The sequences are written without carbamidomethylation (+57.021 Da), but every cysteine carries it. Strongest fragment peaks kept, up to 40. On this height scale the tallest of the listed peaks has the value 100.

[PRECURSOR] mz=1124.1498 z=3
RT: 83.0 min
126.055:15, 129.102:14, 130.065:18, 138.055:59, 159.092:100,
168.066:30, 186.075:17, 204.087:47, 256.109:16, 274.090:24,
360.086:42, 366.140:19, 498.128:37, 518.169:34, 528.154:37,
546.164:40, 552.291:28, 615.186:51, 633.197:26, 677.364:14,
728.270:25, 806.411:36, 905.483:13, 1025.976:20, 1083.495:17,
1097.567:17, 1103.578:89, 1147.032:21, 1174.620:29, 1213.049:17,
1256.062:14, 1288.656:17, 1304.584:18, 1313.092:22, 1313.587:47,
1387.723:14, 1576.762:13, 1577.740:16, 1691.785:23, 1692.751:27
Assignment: none found
Precursor neutral mass: 3369.428 Da

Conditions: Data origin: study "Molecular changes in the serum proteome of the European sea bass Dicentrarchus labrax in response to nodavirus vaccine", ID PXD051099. The sample analysed here came from Dicentrarchus labrax. Digestion was done with trypsin. The peptides were measured on Orbitrap Exploris 480.